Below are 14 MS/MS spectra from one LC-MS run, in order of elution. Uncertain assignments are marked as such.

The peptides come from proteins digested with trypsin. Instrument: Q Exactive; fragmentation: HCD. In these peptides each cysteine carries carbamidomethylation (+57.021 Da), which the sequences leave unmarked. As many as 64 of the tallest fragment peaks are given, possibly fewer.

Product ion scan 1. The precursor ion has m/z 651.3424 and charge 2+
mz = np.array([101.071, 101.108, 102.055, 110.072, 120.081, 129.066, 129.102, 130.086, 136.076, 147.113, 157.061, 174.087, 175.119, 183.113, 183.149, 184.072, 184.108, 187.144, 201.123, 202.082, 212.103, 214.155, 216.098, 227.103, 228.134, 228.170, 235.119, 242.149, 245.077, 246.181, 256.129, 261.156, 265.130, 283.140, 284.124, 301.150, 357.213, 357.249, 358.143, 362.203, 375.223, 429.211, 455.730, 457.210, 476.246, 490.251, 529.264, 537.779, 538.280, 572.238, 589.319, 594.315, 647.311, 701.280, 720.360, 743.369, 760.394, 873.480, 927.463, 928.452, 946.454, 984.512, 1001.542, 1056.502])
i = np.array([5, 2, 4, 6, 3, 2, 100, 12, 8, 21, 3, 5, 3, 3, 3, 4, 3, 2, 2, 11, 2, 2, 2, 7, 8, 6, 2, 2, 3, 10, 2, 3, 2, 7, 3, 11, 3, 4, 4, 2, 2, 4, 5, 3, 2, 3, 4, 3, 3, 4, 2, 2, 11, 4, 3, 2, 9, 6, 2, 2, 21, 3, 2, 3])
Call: AGVKPEMVDEVK
P(correct): 99%
Peak annotations: 129.102 y1-H2O; 147.113 y1; 946.454 y8; 130.086 y1-NH3; 246.181 y2; 228.134 b3; 228.170 y2-H2O; 101.071 a2; 572.238 int(PEMVD); 529.264 y9-NH3^2+; 358.143 int(PEM); 701.280 int(PEMVDE); 102.055 Imm-E; 357.213 y3-H2O; 1056.502 b10; 720.360 y6; 538.280 y9^2+ iso1; 490.251 y4; 537.779 y9^2+; 457.210 int(PEMV); 928.452 y8-H2O; 101.108 Imm-K; 589.319 y5; 927.463 b9; 375.223 y3; 129.066 b2

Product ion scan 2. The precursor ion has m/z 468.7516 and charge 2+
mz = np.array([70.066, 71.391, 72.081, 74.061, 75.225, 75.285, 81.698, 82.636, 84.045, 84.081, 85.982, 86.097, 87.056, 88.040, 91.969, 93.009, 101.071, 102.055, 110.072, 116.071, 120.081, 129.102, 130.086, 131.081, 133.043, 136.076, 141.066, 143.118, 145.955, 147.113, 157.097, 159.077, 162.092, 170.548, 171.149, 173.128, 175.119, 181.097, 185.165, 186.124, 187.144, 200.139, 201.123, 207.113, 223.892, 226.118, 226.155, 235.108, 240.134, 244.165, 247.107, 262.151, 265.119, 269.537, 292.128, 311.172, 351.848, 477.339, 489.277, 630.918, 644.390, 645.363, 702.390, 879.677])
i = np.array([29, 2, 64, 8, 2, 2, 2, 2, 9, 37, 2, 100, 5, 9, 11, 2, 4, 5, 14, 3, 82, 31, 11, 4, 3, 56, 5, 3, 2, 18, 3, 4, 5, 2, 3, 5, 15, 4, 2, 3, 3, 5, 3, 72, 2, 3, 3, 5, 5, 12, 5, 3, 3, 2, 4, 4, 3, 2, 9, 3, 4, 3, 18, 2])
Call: unknown

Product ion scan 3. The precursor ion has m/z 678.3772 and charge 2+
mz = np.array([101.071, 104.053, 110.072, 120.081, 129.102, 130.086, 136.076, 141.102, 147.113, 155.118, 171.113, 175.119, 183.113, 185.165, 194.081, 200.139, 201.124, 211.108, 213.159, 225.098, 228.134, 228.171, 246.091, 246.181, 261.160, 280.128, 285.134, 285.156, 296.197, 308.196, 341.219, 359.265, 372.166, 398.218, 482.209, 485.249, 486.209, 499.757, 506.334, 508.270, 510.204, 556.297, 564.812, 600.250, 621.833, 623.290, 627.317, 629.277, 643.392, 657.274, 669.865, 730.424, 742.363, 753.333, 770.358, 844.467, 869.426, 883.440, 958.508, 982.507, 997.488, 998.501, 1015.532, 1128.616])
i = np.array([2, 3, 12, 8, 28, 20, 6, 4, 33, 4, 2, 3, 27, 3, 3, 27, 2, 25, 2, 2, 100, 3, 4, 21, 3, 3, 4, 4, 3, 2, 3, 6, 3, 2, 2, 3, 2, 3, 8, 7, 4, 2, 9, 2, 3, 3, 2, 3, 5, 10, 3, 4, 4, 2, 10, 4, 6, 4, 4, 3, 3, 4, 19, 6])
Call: unassigned

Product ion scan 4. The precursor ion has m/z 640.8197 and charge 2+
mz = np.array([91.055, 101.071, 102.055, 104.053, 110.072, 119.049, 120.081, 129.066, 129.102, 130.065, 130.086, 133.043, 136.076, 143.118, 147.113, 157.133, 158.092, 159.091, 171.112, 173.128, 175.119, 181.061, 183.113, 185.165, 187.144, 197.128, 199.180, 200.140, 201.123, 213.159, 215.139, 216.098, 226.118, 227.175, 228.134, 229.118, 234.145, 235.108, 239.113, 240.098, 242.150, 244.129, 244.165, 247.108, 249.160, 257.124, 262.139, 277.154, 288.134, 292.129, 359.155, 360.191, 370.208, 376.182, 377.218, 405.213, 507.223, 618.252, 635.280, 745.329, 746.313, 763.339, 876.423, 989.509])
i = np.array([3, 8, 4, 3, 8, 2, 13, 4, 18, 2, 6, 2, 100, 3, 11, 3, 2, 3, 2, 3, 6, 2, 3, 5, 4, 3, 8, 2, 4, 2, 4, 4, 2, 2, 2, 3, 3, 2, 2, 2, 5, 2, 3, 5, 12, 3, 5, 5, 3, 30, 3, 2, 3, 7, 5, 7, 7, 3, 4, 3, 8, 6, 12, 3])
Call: QYLNICLDNK
P(correct): 25%
Could also be: QYLINCLDNK (confidence 25%)
The order of two neighbouring residues is in doubt.
Peak annotations under the best match: 136.076 Imm-Y; 292.129 b2; 129.102 y1-H2O; 249.160 int(YL-CO); 876.423 y7; 147.113 y1; 101.071 a1; 405.213 b3; 376.182 y3; 130.086 y1-NH3; 277.154 int(YL); 377.218 a3; 201.123 int(LD-CO); 989.509 y8; 229.118 int(LD); 359.155 y3-NH3; 244.129 y2-NH3; 228.134 int(LN); 200.140 int(LN-CO); 133.043 Imm-C(cam)

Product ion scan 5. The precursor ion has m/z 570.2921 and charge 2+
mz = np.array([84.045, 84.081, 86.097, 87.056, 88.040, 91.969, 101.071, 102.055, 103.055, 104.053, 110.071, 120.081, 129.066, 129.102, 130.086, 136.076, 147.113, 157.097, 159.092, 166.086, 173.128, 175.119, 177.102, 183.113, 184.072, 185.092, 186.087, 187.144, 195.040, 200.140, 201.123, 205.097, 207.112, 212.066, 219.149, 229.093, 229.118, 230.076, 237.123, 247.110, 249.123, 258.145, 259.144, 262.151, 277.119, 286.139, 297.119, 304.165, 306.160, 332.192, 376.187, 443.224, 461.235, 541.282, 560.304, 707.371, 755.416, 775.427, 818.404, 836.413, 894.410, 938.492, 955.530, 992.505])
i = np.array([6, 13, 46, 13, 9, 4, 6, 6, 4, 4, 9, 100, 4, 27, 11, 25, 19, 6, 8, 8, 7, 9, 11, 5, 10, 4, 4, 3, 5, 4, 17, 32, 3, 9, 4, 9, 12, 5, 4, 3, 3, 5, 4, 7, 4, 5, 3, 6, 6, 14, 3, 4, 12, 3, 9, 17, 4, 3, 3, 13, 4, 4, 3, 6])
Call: FGVEDFANLK
P(correct): 85%
Peak annotations: 120.081 Imm-F; 86.097 Imm-L/I; 205.097 b2; 129.102 y1-H2O; 147.113 y1; 707.371 y6; 201.123 int(VE-CO); 836.413 y7; 84.081 Imm-K-NH3; 87.056 Imm-N; 229.118 int(VE); 130.086 y1-NH3; 177.102 a2; 88.040 Imm-D; 304.165 b3; 102.055 Imm-E; 992.505 y9; 157.097 int(GV); 84.045 Imm-E-H2O; 286.139 int(GVE); 186.087 int(AN); 818.404 y7-H2O

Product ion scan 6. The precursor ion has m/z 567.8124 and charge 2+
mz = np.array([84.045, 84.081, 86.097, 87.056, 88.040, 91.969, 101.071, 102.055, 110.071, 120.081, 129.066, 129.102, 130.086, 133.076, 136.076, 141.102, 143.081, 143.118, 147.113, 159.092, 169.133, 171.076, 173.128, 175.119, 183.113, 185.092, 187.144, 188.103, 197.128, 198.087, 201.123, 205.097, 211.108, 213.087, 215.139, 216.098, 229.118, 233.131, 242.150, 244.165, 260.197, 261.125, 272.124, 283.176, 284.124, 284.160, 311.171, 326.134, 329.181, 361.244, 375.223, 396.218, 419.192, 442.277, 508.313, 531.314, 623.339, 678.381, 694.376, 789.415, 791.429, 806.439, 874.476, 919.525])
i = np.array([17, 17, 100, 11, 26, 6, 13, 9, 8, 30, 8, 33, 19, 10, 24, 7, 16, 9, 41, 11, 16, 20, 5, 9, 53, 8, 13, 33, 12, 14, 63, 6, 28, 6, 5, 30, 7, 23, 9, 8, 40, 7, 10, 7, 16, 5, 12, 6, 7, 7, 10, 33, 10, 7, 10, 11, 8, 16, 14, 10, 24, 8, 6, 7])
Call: NTLQFGVDIK
P(correct): 98%
Peak annotations: 86.097 Imm-L/I; 147.113 y1; 260.197 y2; 188.103 a2; 129.102 y1-H2O; 216.098 b2; 120.081 Imm-F; 88.040 Imm-D; 130.086 y1-NH3; 84.081 Imm-K-NH3; 84.045 Imm-Q-NH3; 678.381 y6; 198.087 b2-H2O; 101.071 Imm-Q; 311.171 b3-H2O; 531.314 y5; 87.056 a1; 375.223 y3; 419.192 int(FGVD); 272.124 int(GVD); 789.415 y7-NH3; 806.439 y7; 919.525 y8; 329.181 b3

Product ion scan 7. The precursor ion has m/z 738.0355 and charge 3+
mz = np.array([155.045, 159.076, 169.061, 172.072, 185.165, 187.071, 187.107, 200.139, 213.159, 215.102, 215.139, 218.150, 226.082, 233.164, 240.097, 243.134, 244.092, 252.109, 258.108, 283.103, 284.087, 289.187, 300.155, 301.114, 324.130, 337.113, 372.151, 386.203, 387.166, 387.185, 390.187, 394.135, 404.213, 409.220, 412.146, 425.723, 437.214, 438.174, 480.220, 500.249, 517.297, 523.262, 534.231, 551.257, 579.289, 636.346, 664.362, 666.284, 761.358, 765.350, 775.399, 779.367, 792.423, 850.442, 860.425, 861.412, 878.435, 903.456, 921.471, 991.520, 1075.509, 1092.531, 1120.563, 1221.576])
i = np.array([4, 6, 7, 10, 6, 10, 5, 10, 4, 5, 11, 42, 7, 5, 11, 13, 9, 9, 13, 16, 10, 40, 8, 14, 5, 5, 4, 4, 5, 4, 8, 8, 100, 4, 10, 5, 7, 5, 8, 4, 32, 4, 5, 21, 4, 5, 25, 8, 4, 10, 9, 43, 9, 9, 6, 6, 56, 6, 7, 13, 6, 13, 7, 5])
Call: unknown

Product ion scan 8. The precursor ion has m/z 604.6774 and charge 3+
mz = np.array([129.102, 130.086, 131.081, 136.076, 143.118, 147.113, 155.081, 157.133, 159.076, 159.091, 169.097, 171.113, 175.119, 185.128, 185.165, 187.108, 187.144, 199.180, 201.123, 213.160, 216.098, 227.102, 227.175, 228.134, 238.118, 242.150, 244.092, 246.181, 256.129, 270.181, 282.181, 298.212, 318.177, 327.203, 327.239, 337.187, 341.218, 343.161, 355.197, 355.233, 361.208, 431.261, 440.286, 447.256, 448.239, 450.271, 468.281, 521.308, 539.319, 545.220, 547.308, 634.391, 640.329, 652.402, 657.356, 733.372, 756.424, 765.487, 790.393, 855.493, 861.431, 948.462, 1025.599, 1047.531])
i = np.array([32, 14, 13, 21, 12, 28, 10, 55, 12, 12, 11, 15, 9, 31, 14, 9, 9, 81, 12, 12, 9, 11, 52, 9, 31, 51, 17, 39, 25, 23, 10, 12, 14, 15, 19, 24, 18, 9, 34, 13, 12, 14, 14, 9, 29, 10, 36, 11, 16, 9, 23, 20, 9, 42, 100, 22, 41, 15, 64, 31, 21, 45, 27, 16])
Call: IIAPGTVIVSAGGEVSDVK
P(correct): 99%
Peak annotations: 199.180 a2; 790.393 y8; 227.175 b2; 948.462 y10; 652.402 b7; 246.181 y2; 468.281 int(PGTVI); 355.197 int(PGTV); 129.102 y1-H2O; 238.118 int(PGT-H2O); 448.239 y4; 147.113 y1; 256.129 int(PGT); 547.308 y5; 733.372 y7; 861.431 y9; 634.391 b7-H2O; 244.092 int(GGE); 1047.531 y11; 765.487 b8; 130.086 y1-NH3; 298.212 b3; 361.208 y3; 282.181 int(IAP); 343.161 int(GGEV); 216.098 int(SAG)

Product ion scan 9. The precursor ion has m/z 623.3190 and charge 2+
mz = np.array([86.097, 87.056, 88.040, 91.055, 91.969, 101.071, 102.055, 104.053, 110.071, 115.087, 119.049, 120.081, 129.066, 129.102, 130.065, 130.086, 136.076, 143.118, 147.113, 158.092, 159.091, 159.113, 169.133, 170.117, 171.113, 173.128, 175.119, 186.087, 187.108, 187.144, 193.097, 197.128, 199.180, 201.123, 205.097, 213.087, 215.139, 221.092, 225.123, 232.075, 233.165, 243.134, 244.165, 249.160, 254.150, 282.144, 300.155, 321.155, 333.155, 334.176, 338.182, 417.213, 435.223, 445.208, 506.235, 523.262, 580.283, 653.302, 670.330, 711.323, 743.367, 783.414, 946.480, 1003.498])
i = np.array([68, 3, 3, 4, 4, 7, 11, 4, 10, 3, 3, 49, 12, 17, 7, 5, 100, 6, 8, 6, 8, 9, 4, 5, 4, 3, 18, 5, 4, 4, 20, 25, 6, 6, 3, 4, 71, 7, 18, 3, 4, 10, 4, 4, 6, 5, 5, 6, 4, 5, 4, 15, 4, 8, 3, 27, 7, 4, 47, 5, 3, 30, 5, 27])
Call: ELGYTTRSYR
P(correct): 60%
Peak annotations: 136.076 Imm-Y; 215.139 a2; 86.097 Imm-L/I; 783.414 y6; 1003.498 y8; 193.097 int(GY-CO); 175.119 y1; 225.123 b2-H2O; 102.055 a1; 243.134 b2; 445.208 b4-H2O; 221.092 int(GY); 143.118 int(LG-CO); 321.155 y2-NH3; 158.092 y1-NH3; 282.144 b3-H2O; 334.176 int(LGY); 300.155 b3; 946.480 y7; 338.182 y2; 435.223 int(LGYT); 171.113 int(LG)

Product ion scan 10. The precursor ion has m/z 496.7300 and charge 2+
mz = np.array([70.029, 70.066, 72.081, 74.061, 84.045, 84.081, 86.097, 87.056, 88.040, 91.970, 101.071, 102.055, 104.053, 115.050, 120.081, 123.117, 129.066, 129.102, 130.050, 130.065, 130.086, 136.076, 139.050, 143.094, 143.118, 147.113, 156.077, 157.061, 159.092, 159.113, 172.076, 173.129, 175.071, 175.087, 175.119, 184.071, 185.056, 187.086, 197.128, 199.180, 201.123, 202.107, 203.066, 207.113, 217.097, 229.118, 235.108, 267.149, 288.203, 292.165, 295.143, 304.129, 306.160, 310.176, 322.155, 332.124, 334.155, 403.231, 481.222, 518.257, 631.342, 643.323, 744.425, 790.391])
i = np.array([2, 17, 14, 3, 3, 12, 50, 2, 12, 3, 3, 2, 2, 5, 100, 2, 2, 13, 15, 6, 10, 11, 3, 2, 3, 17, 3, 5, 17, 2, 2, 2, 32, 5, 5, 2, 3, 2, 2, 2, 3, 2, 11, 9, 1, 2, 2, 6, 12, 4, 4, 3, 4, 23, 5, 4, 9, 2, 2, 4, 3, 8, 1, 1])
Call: DSFFWYK
P(correct): 55%
Peak annotations: 120.081 Imm-F; 175.071 a2; 310.176 y2; 147.113 y1; 159.092 Imm-W; 129.102 y1-H2O; 88.040 a1; 84.081 Imm-K-NH3; 136.076 Imm-Y; 203.066 b2; 130.086 y1-NH3; 207.113 int(SF-CO); 334.155 int(FW); 643.323 y4; 267.149 int(FF-CO); 295.143 int(FF); 306.160 int(FW-CO); 332.124 b3-H2O; 292.165 y2-H2O; 185.056 b2-H2O; 481.222 int(FFW); 235.108 int(SF); 217.097 int(SF-H2O); 790.391 y5
Apparently also in the isolation window: FGQGSGPILLDDLR/3 at m/z 496.60, with 175.119 y1; 288.203 y2; 403.231 y3; 518.257 y4; 631.342 y5; 744.425 y6

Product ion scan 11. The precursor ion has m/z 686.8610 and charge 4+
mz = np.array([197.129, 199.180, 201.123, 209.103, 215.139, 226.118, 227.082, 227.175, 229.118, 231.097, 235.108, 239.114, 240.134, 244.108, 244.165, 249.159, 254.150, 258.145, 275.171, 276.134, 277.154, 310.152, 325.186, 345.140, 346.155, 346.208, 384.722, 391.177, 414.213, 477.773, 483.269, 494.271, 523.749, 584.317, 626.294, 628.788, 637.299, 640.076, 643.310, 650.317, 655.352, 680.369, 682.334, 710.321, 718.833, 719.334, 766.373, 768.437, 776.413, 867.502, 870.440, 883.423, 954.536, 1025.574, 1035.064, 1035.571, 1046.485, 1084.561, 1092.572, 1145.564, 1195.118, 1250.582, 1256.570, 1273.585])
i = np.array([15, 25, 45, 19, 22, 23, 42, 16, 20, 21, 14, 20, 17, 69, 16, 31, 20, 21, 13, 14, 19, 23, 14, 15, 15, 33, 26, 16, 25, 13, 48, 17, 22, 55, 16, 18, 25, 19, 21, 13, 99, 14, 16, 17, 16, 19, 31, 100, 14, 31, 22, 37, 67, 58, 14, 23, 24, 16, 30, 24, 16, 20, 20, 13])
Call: not identified

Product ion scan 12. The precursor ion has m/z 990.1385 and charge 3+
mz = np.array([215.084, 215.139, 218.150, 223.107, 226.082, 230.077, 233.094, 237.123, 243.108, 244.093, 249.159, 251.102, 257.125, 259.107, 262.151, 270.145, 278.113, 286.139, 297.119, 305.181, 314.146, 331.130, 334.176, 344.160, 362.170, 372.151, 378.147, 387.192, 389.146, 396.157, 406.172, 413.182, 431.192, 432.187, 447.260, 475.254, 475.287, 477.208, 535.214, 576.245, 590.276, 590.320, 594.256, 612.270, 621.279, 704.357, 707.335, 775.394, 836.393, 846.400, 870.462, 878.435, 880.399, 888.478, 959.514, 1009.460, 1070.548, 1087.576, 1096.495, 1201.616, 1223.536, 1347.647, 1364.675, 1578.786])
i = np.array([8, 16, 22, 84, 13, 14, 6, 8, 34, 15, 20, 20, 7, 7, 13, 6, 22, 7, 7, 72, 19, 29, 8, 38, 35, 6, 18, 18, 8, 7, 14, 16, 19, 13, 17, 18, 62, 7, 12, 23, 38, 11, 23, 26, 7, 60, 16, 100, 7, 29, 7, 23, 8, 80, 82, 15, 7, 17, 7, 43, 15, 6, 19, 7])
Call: SYPTYLDGAQYMTLYNQALANDGLSAK
P(correct): 99%
Peak annotations: 775.394 y8; 223.107 a2; 959.514 y10; 888.478 y9; 305.181 y3; 475.287 y5; 704.357 y7; 1201.616 y12; 344.160 int(YPT-H2O); 362.170 int(YPT); 243.108 int(NQ); 612.270 b5; 594.256 b5-H2O; 278.113 int(YN); 218.150 y2; 251.102 b2; 314.146 int(NQA); 1364.675 y13; 431.192 b4-H2O; 378.147 int(YMT-H2O); 475.254 int(PTYL); 1087.576 y11; 707.335 b6-H2O; 215.139 int(TL); 244.093 int(DGA); 406.172 int(YNQ); 230.077 int(ND); 477.208 int(YNQA); 1070.548 y11-NH3; 257.125 int(GAQ); 1096.495 b10; 870.462 y9-H2O; 396.157 int(YMT); 286.139 int(LDG); 233.094 b2-H2O; 372.151 int(DGAQ); 1347.647 y13-NH3

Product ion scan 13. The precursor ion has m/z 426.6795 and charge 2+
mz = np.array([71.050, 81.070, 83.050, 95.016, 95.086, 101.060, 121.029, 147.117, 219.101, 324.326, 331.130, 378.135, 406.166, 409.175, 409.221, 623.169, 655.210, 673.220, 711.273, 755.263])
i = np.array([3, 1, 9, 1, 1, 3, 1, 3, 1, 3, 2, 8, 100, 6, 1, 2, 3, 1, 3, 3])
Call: unidentified

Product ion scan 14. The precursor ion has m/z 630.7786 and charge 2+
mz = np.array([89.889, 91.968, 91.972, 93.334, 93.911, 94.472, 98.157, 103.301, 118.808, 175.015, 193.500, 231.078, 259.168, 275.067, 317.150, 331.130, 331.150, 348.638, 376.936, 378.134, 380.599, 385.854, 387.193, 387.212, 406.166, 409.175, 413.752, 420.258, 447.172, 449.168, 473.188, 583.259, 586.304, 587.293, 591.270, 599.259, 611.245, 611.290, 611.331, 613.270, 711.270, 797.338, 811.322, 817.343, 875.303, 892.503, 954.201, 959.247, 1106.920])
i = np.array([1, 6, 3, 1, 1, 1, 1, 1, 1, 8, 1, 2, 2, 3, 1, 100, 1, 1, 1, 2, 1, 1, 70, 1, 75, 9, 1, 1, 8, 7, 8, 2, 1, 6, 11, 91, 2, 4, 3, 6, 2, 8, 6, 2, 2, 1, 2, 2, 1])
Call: no confident match